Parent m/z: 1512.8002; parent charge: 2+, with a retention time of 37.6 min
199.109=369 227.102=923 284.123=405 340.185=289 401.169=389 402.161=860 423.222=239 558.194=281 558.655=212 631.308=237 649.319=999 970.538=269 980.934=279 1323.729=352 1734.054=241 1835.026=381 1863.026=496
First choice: SGDAAIVTVRPQKPLSIEPSSEIPELGSF
P(correct): 60%
Next best: none close
Fragment assignments: y6 649.319, int. EP 227.102, b5 402.161, b18 1863.026, int. EPSS 401.169, a18 1835.026, int. EP-CO 199.109, b13 1323.729, int. IEP 340.185, b10 970.538, y4 423.222, y6-H2O 631.308

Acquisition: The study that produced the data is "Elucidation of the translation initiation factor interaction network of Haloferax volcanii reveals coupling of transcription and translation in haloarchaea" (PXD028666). The origin of the sample is Haloferax volcanii. Sample conditions: material: cytoplasmic extract, nickel affinity eluate; extract: His6-tag co-affinity isolation, tryptic digest. Digestion was done with trypsin. Which instrument and fragmentation? LTQ Orbitrap Velos and HCD.